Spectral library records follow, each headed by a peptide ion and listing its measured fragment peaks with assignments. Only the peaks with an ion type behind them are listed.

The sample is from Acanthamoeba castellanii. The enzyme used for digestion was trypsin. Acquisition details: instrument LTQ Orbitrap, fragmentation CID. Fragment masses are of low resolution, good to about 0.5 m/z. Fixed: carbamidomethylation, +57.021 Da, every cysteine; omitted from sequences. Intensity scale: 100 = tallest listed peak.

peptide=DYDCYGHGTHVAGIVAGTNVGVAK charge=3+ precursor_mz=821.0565
(604.0, 34) = b10(2+)
(653.5, 35) = b11(2+)
(688.9, 51) = b12(2+)
(717.3, 35) = b5 or b13(2+)
(745.5, 50) = y8
(746.6, 13) = y8 isotope
(774.1, 100) = b14(2+)
(798.5, 6) = y9-H2O
(859.1, 91) = b16(2+)
(873.4, 12) = y19(2+)
(887.4, 9) = b17(2+)
(915.6, 36) = y10
(916.6, 14) = y10 isotope
(1034.6, 4) = y21(2+)
(1073.4, 11) = b21(2+)
(1085.8, 16) = y12
(1086.7, 9) = y12 isotope
(1122.9, 31) = b22(2+)
(1156.7, 13) = y13
(1157.8, 8) = y13 isotope
(1206.4, 5) = b10
How sure: 99%